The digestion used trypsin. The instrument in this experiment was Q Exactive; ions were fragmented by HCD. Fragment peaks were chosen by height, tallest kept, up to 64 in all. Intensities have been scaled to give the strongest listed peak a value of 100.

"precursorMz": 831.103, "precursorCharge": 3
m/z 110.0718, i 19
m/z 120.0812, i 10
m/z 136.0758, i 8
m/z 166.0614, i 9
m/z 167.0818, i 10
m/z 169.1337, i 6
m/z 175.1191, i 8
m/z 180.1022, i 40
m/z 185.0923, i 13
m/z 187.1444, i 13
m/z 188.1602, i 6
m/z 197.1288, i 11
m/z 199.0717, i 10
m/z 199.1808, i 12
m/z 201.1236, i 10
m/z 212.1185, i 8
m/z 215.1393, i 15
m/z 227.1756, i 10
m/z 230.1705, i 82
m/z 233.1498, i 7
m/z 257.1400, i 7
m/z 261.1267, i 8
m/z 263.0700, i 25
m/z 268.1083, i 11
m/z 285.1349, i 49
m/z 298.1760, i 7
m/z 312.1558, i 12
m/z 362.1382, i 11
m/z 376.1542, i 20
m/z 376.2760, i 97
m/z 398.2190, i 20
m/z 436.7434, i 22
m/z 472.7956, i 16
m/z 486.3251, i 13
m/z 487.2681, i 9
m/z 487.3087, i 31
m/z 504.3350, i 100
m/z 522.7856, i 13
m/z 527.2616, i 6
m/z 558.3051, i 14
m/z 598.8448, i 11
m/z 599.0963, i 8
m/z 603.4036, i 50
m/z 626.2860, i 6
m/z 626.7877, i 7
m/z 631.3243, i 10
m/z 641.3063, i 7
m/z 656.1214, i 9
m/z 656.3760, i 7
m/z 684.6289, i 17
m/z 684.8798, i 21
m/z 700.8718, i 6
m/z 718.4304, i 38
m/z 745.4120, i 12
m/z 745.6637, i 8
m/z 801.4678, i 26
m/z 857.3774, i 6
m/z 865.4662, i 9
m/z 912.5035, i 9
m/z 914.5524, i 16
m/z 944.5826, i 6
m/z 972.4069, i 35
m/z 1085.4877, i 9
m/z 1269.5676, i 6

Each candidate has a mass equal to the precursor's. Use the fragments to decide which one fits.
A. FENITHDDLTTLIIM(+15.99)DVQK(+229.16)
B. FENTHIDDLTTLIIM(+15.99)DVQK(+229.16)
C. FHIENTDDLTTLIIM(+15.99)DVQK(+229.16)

Choose C, FHIENTDDLTTLIIM(+15.99)DVQK(+229.16). For the b and y ions, the match counts are 8 for A, 8 for B and 12 for C.

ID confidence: 99%
Peak assignments: y1 at 376.2760, y2 at 504.3350, y3 at 603.4036, y4 at 718.4304, y5 at 865.4662, b2 at 285.1349, b3 at 398.2190, b4 at 527.2616, b5 at 641.3063, b7 at 857.3774, b8 at 972.4069, b9 at 1085.4877, y2-H2O at 486.3251, y2-NH3 at 487.3087, y5-CH4SO at 801.4678, y6-CH4SO at 914.5524, b11-H2O at 1269.5676, a2 at 257.1400, int LT-CO at 187.1444, int LT-H2O at 197.1288, int LI-CO at 199.1808, int LT at 215.1393, int LI at 227.1756, int IM(+15.99) at 261.1267, int M(+15.99)D at 263.0700, int M(+15.99)DV at 362.1382, int IM(+15.99)D at 376.1542, imm(H) at 110.0718, imm(F) at 120.0812, whole tag at 230.1705